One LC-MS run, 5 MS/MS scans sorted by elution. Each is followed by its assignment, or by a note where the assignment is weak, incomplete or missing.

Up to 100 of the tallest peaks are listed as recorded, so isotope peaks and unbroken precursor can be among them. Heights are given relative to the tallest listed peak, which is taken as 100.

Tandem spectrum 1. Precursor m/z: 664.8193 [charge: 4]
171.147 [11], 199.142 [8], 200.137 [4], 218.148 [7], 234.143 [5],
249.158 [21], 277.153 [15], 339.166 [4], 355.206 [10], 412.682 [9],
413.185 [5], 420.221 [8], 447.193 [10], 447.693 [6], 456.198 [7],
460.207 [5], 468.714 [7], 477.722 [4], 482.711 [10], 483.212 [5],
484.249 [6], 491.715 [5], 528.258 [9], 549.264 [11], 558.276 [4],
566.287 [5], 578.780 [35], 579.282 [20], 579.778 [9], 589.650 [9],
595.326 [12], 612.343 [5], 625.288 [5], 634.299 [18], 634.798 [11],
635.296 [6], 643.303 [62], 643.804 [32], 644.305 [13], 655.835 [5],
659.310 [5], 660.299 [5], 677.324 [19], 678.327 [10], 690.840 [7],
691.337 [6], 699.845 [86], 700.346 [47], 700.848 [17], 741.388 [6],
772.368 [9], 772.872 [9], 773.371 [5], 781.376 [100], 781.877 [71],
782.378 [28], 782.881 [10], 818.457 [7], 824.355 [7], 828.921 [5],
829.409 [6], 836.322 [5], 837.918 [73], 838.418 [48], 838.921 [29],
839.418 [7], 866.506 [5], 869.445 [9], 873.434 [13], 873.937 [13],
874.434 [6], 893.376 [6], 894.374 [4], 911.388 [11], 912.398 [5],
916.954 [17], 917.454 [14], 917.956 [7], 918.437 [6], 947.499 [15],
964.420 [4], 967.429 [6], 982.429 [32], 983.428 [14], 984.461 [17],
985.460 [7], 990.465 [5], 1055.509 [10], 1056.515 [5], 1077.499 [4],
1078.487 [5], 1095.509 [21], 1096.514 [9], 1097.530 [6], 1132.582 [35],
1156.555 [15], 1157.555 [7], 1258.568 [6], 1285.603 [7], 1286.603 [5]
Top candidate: KAGYEQM(ox)SALYLETADQEKEHAK
ID confidence: 99%
Peaks accounted for: 200.137 = b2, 218.148 = y2, 249.158 = internal-LY-CO, 277.153 = internal-LY, 339.166 = b6^2+, 355.206 = y3, 412.682 = b7^2+, 413.185 = b7^2+ isotope, 420.221 = b4, 447.193 = b8-H2O^2+, 447.693 = b8-H2O^2+ isotope, 456.198 = b8^2+, 482.711 = b9-H2O^2+, 483.212 = b9-H2O^2+ isotope, 484.249 = y4, 491.715 = b9^2+, 528.258 = y9^2+, 549.264 = b5, 578.780 = y10^2+, 579.282 = y10^2+ isotope, 579.778 = y10^2+ 2nd isotope, 595.326 = y5-NH3, 612.343 = y5, 634.299 = y11-H2O^2+, 634.798 = y11-H2O^2+ isotope, 635.296 = y11-H2O^2+ 2nd isotope, 643.303 = y11^2+, 643.804 = y11^2+ isotope, 644.305 = y11^2+ 2nd isotope, 659.310 = b6-H2O, 660.299 = b6-NH3, 677.324 = b6, 678.327 = b6 isotope, 690.840 = y12-H2O^2+, 691.337 = y12-H2O^2+ isotope, 699.845 = y12^2+, 700.346 = y12^2+ isotope, 700.848 = y12^2+ 2nd isotope, 741.388 = y6, 772.368 = y13-H2O^2+, 772.872 = y13-H2O^2+ isotope, 773.371 = y13-H2O^2+ 2nd isotope, 781.376 = y13^2+, 781.877 = y13^2+ isotope, 782.378 = y13^2+ 2nd isotope, 782.881 = y13^2+ 3rd isotope, 824.355 = b7, 828.921 = y14-H2O^2+, 829.409 = y14-NH3^2+, 837.918 = y14^2+, 838.418 = y14^2+ isotope, 838.921 = y14^2+ 2nd isotope, 839.418 = y14^2+ 3rd isotope, 869.445 = y7, 873.434 = y15^2+, 873.937 = y15^2+ isotope, 874.434 = y15^2+ 2nd isotope, 893.376 = b8-H2O, 894.374 = b8-H2O isotope, 911.388 = b8, 912.398 = b8 isotope, 916.954 = y16^2+, 917.454 = y16^2+ isotope, 917.956 = y16^2+ 2nd isotope, 964.420 = b9-H2O, 967.429 = y8-NH3, 982.429 = b9, 983.428 = b9 isotope, 984.461 = y8, 985.460 = y8 isotope, 990.465 = y17^2+, 1055.509 = y9, 1056.515 = y9 isotope, 1077.499 = b10-H2O, 1078.487 = b10-NH3, 1095.509 = b10, 1096.514 = b10 isotope, 1156.555 = y10, 1157.555 = y10 isotope, 1258.568 = b11, 1285.603 = y11, 1286.603 = y11 isotope

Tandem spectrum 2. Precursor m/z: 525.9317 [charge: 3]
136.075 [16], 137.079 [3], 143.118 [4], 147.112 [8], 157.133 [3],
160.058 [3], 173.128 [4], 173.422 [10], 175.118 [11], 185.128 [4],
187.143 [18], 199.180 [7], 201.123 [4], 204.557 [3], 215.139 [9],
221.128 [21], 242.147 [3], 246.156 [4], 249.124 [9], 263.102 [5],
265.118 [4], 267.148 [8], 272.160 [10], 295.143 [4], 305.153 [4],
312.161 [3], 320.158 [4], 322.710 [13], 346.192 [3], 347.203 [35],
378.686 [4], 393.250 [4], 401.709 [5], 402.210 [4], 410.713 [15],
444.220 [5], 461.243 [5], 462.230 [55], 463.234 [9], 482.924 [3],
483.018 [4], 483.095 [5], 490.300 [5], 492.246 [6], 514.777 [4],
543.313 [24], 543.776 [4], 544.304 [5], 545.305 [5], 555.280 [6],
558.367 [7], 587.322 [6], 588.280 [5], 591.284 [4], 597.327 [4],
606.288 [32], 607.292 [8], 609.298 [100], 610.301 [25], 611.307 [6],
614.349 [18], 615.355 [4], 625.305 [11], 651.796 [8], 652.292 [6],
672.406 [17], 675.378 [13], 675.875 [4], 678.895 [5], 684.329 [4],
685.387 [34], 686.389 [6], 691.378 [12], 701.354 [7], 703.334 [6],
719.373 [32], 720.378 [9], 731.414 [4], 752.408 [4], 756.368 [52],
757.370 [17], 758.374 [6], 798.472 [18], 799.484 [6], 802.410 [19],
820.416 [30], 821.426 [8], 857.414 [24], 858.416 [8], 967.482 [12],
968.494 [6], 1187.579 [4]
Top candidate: KAYEGGITFFDTAR
ID confidence: 99%
Peaks accounted for: 136.075 = Imm-Y, 137.079 = Imm-Y isotope, 175.118 = y1, 187.143 = internal-IT-CO, 215.139 = internal-IT, 221.128 = internal-TF-CO, 246.156 = y2, 249.124 = internal-TF, 263.102 = internal-FD, 267.148 = internal-FF-CO, 272.160 = internal-GIT, 295.143 = internal-FF, 305.153 = y5^2+, 347.203 = y3, 378.686 = y6^2+, 401.709 = b8-H2O^2+, 402.210 = b8-H2O^2+ isotope, 410.713 = b8^2+, 444.220 = y4-H2O, 462.230 = y4, 463.234 = y4 isotope, 492.246 = b4, 588.280 = b6-H2O, 591.284 = y5-H2O, 606.288 = b6, 607.292 = b6 isotope, 609.298 = y5, 610.301 = y5 isotope, 611.307 = y5 2nd isotope, 691.378 = a7, 701.354 = b7-H2O, 719.373 = b7, 720.378 = b7 isotope, 756.368 = y6, 757.370 = y6 isotope, 758.374 = y6 2nd isotope, 802.410 = b8-H2O, 820.416 = b8, 821.426 = b8 isotope, 857.414 = y7, 858.416 = y7 isotope, 967.482 = b9, 968.494 = b9 isotope

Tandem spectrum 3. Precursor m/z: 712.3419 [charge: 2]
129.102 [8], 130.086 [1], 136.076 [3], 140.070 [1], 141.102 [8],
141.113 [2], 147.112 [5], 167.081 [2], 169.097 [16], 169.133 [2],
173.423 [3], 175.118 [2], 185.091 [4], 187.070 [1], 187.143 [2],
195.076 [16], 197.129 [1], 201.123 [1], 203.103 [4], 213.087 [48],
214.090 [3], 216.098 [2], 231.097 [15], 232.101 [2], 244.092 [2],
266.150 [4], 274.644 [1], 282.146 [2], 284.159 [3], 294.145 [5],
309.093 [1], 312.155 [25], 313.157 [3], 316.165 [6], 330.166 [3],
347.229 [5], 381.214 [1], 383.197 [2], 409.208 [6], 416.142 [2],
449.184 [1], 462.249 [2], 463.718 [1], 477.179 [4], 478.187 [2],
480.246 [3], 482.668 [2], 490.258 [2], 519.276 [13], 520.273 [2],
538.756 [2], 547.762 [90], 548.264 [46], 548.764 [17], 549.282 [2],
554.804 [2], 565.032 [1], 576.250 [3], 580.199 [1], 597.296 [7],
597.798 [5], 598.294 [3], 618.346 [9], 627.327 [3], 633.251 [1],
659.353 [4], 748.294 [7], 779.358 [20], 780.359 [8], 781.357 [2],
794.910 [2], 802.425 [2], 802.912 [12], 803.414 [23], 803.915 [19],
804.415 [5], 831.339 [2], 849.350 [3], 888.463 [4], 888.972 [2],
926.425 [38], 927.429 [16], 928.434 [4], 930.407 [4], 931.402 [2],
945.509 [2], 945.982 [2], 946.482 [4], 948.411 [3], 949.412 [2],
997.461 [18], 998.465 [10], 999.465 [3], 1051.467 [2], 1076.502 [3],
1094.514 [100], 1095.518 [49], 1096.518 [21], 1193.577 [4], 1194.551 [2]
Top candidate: ETVPAFC[+58.0055]VGDTVK
ID confidence: 90%
Peaks accounted for: 129.102 = y1-H2O, 130.086 = y1-NH3, 141.102 = internal-PA-CO, 147.112 = y1, 169.097 = internal-PA, 169.133 = internal-VP-CO, 197.129 = internal-VP, 201.123 = internal-TV, 203.103 = a2, 213.087 = b2-H2O, 214.090 = b2-H2O isotope, 231.097 = b2, 232.101 = b2 isotope, 312.155 = b3-H2O, 313.157 = b3-H2O isotope, 316.165 = internal-PAF, 330.166 = b3, 347.229 = y3, 409.208 = b4-H2O, 462.249 = y4, 463.718 = y8^2+, 477.179 = internal-PAFC[+58.0055], 478.187 = internal-PAFC[+58.0055] isotope, 480.246 = b5-H2O, 519.276 = y5, 538.756 = y10-H2O^2+, 547.762 = y10^2+, 548.264 = y10^2+ isotope, 548.764 = y10^2+ 2nd isotope, 576.250 = internal-PAFC[+58.0055]V, 597.296 = y11^2+, 597.798 = y11^2+ isotope, 598.294 = y11^2+ 2nd isotope, 618.346 = y6, 779.358 = y7, 780.359 = y7 isotope, 781.357 = y7 2nd isotope, 926.425 = y8, 927.429 = y8 isotope, 928.434 = y8 2nd isotope, 997.461 = y9, 998.465 = y9 isotope, 999.465 = y9 2nd isotope, 1076.502 = y10-H2O, 1094.514 = y10, 1095.518 = y10 isotope, 1096.518 = y10 2nd isotope, 1193.577 = y11

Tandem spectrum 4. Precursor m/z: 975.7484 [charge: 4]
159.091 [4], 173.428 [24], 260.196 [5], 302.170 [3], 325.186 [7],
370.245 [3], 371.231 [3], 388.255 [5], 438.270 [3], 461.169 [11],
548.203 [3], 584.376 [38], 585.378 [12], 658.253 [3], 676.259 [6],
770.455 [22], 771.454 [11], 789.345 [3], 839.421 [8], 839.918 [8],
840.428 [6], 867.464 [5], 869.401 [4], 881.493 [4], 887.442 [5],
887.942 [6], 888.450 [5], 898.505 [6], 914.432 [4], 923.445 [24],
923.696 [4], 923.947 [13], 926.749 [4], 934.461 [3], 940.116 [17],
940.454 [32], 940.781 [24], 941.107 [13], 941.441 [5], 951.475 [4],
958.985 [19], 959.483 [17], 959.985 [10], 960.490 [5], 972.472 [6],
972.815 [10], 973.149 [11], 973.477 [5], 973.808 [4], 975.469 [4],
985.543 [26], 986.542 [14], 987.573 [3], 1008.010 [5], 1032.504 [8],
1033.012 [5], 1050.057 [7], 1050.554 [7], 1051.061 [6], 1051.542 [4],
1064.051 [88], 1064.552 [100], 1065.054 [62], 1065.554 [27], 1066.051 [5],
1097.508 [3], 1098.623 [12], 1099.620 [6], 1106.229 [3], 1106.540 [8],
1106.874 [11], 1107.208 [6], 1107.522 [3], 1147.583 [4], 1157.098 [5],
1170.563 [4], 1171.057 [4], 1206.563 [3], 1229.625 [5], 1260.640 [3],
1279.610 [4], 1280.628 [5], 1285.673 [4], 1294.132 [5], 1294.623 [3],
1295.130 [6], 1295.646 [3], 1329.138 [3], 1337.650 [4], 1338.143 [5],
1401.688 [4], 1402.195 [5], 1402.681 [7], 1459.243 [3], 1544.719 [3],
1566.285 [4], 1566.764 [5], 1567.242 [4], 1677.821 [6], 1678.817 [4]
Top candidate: SITRPQPSPQSTPYHPAAPIPSM(ox)ESQLSQWPVQIK
ID confidence: 99%
Peaks accounted for: 159.091 = Imm-W, 260.196 = y2, 302.170 = b3, 325.186 = internal-PVQ, 370.245 = y3-H2O, 371.231 = y3-NH3, 388.255 = y3, 438.270 = internal-PVQI, 461.169 = internal-PSM(ox)E, 548.203 = internal-PSM(ox)ES, 584.376 = y5, 585.378 = y5 isotope, 676.259 = internal-PSM(ox)ESQ, 770.455 = y6, 771.454 = y6 isotope, 839.421 = b15^2+, 839.918 = b15^2+ isotope, 867.464 = b8, 881.493 = y7-NH3, 887.442 = y15^2+, 887.942 = b16^2+, 888.450 = b16^2+ isotope, 898.505 = y7, 958.985 = b18^2+, 959.483 = b18^2+ isotope, 959.985 = b18^2+ 2nd isotope, 960.490 = b18^2+ 3rd isotope, 972.472 = b27^3+, 985.543 = y8, 986.542 = y8 isotope, 1064.051 = b20^2+, 1064.552 = b20^2+ isotope, 1065.054 = b20^2+ 2nd isotope, 1065.554 = b20^2+ 3rd isotope, 1098.623 = y9, 1099.620 = y9 isotope, 1147.583 = b22-NH3^2+, 1229.625 = b23^2+, 1294.132 = b24^2+, 1294.623 = b24^2+ isotope, 1295.130 = b24^2+ 2nd isotope, 1329.138 = b25-NH3^2+, 1337.650 = b25^2+, 1338.143 = b25^2+ isotope, 1401.688 = b26^2+, 1402.195 = b26^2+ isotope, 1677.821 = b15, 1678.817 = b15 isotope

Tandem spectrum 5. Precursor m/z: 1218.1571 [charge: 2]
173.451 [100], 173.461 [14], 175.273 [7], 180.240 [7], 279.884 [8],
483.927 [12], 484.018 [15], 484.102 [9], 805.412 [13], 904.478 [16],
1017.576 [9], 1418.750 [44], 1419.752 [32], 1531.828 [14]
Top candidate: VITSEQFVLPQNLDTLFETIK
ID confidence: 60%
Peaks accounted for: 805.412 = b7, 904.478 = b8, 1017.576 = b9, 1418.750 = y12, 1419.752 = y12 isotope, 1531.828 = y13

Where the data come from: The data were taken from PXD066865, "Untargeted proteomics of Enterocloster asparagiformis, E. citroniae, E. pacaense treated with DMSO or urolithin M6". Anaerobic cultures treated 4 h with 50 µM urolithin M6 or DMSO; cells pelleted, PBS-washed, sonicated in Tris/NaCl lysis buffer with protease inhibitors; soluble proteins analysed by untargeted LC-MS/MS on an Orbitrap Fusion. Experimental condition: material: cell lysate; treatment: vehicle (DMSO); time: 4 h. Digestion of the proteins employed trypsin. The mass spectrometer was Orbitrap Fusion.